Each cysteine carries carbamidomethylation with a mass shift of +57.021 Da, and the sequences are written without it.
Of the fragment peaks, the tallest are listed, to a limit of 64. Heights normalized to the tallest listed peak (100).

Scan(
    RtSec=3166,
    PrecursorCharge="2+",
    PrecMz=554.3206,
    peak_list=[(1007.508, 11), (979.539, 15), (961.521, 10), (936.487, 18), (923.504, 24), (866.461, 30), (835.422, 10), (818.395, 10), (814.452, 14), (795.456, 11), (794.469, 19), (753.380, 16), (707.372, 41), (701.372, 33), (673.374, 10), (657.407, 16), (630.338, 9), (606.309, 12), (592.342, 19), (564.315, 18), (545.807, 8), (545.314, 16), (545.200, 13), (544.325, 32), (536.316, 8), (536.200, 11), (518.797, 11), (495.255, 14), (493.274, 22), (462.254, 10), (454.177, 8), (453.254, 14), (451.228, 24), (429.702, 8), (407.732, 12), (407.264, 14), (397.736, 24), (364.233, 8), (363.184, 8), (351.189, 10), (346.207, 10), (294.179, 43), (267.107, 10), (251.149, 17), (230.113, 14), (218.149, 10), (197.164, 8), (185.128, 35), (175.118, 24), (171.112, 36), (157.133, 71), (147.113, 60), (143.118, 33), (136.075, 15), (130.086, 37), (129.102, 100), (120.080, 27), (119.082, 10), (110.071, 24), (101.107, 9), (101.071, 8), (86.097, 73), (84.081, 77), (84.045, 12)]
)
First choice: ALEHIHLFK (99%)
Mods: none; Organism: Bacillus atrophaeus; Neutral mass: 1106.627 Da; Stretches of unproven order: none
Explained peaks: E-H2O immonium (84.045), K-NH3 immonium (84.081), L/I immonium (86.097), K immonium (101.107), H immonium (110.071), F immonium (120.080), y1-H2O (129.102), y1-NH3 (130.086), y1 (147.113), a2 (157.133), b2 (185.128), int(HI) (251.149), int(EH) (267.107), y2 (294.179), b6 2+ (351.189), int(IHL) (364.233), y6 2+ (397.736), y3 (407.264), b7 2+ (407.732), b4 (451.228), y7-H2O 2+ (453.254), y7 2+ (462.254), y8 2+ (518.797), a5 (536.316), y4 (544.325), precursor-H2O 2+ (545.314), precursor-NH3 2+ (545.807), b5 (564.315), y5 (657.407), a6 (673.374), b6 (701.372), y6 (794.469), b7 (814.452), y7 (923.504), b8 (961.521)
Further peaks fit a co-eluting peptide: VATQDVFQAK/2 at m/z 553.80, with b2 (171.112), y2 (218.149), y3 (346.207), y4 (493.274), y5 (592.342), y6 (707.372), y9 (1007.508)

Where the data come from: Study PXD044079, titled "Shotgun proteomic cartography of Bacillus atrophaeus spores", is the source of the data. Biological source: Bacillus atrophaeus ATCC 9372. The sample: strain: ATCC 9372; material: spores; extract: SDS-PAGE single band, trypsin digest. The protease used was trypsin. Run on Q Exactive HF.